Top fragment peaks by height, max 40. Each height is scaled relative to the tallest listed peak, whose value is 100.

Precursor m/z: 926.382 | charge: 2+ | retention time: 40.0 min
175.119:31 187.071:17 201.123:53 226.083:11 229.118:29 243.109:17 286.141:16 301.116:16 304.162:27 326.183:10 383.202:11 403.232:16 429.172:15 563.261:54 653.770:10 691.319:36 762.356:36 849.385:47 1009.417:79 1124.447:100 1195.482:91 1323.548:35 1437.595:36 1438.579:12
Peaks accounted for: {"y1": 175.119, "internal-GE": 187.071, "a2": 201.123, "b2": 229.118, "internal-NQ": 243.109, "b3": 286.141, "internal-GEN": 301.116, "y2": 304.162, "y3": 403.232, "internal-GENQ": 429.172, "y4": 563.261, "y11-17^2+": 653.770, "y5": 691.319, "y6": 762.356, "y7": 849.385, "y8": 1009.417, "y9": 1124.447, "y10": 1195.482, "y11": 1323.548, "y12": 1437.595}
Rank 1: DIGENQADC[+57.0215]SAQC[+57.0215]VER (99%)
PTMs: carbamidomethylation on C9 and carbamidomethylation on C13; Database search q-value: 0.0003; Protein match: Uncharacterized protein (THAPS_25387, B5YLZ3); Residues: 64-79; Neutral mass: 1850.749 Da; Residues the ladder does not order: D1-I2

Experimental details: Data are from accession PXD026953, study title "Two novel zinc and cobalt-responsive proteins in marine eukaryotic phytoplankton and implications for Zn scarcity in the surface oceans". Experimental condition: organism: Thalassiosira pseudonana; strain: CCMP1335; material: whole cells; treatment: cobalt added (no zinc); time: log phase; medium: EDTA-buffered trace metal seawater medium. The enzyme used for digestion was trypsin. The data come from Q Exactive.